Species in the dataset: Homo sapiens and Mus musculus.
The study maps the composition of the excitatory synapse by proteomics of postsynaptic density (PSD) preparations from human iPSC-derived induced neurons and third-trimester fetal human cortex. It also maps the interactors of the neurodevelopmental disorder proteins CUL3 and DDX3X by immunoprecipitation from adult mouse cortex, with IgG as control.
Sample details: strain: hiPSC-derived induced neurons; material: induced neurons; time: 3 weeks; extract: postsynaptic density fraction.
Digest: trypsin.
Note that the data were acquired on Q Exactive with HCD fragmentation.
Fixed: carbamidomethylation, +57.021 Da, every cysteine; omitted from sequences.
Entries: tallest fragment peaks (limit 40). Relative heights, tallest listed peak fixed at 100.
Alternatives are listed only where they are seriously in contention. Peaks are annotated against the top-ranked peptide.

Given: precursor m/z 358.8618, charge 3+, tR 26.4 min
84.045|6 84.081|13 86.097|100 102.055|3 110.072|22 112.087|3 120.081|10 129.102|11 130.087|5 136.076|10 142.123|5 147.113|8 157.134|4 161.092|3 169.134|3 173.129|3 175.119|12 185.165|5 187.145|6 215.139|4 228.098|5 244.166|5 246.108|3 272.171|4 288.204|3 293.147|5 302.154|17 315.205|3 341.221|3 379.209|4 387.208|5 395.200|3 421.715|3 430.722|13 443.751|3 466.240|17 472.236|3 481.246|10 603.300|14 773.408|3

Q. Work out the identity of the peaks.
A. 175.119 [y1] | 379.209 [y3] | 466.240 [y4] | 603.300 [y5] | 302.154 [y5²⁺] | 773.408 [y7] | 387.208 [y7²⁺] | 430.722 [y8²⁺] | 481.246 [y9²⁺] | 215.139 [b2] | 293.147 [y5-H2O²⁺] | 421.715 [y8-H2O²⁺] | 472.236 [y9-H2O²⁺] | 187.145 [a2] | 228.098 [internal-TSG-H2O] | 246.108 [internal-TSG] | 86.097 [L/I immonium] | 110.072 [H immonium] | 112.087 [R-NH3 immonium] | 120.081 [F immonium]

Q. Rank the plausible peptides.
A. {"ITSGLHSFGR": "high, 99%"}

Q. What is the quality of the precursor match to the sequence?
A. Since the calculated m/z is 358.8612, the error works out to +1.7 ppm.